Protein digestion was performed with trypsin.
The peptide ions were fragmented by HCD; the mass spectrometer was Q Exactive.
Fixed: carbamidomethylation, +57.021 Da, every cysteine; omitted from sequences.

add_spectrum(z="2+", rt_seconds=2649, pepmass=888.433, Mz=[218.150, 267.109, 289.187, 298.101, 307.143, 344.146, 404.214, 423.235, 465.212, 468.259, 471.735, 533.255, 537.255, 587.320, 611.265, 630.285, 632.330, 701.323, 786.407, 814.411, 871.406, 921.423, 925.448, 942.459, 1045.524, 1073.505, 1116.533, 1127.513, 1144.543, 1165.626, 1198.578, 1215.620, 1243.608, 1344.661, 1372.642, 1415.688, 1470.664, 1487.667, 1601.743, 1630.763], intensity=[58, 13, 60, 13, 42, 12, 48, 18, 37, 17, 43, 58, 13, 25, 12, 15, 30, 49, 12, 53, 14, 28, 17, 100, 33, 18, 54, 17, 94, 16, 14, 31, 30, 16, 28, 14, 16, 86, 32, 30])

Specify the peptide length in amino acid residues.
Residues: 16.

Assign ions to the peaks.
[(942.459, "b8"), (1144.543, "b10"), (1487.667, "b13"), (289.187, "y3"), (533.255, "y5"), (218.150, "y2"), (814.411, "b7"), (701.323, "b6"), (404.214, "y4"), (471.735, "b8^2+"), (1215.620, "a11"), (1630.763, "y15-17"), (1243.608, "b11"), (632.330, "y6"), (1372.642, "b12"), (1073.505, "b9"), (1127.513, "b10-17"), (1344.661, "a12"), (1470.664, "b13-17"), (630.285, "b5"), (537.255, "b9^2+"), (786.407, "a7"), (344.146, "internal VED")]

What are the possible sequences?
QSREEALQMAVEDAAK
Posterior probability: 99%

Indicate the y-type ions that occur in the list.
y2, y3, y4, y5 and y6.

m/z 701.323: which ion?
m/z 701.323 is assigned as b6, that is, the first 6 residues (QSREEA), charge 1+.